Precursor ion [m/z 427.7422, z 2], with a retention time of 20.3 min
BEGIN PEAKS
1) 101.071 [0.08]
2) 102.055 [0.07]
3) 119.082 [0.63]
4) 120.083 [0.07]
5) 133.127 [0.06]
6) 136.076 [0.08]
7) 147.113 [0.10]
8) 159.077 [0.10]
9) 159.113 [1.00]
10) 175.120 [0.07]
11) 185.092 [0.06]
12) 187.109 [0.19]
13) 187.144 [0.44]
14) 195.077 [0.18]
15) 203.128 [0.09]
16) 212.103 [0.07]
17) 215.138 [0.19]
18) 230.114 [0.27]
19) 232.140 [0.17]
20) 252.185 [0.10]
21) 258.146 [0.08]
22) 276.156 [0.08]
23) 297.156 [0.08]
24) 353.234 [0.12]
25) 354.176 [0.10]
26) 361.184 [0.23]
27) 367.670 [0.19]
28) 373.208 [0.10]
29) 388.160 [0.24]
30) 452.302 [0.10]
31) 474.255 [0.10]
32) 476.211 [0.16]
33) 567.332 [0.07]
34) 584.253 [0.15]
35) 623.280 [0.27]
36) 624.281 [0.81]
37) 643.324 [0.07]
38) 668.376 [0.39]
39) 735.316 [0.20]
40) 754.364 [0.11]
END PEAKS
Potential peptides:
  SVTDVTTK(+4.03) (prob. 99%)
Chemical formula: C35H59[2H]4N9O15
Calculated mass: 853.4695 Da
Bond coverage: 5 of 7
Source protein: DnaJ homolog subfamily C member 1 (DNAJC1, Q96KC8)
Residues: 363-370
Protein's organism: Homo sapiens
Neutral mass: 853.470 Da
Residues the ladder does not order: S1-V2, T7-K8
Matched peaks: 252.19 [y2+], 353.23 [y3+], 452.30 [y4+], 567.33 [y5+], 668.38 [y6+], 187.11 [b2+], 133.13 [y1-H2O+], 159.11 [a2+]

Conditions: Species sampled: Homo sapiens. Recorded for this sample: strain: HAP1; material: cells; dose: 5 µM; time: 4 hours; extract: diGly (ubiquitin remnant) peptide enrichment. Proteins were digested with trypsin. The mass spectrometer used was Q Exactive Plus, with HCD as the fragmentation method.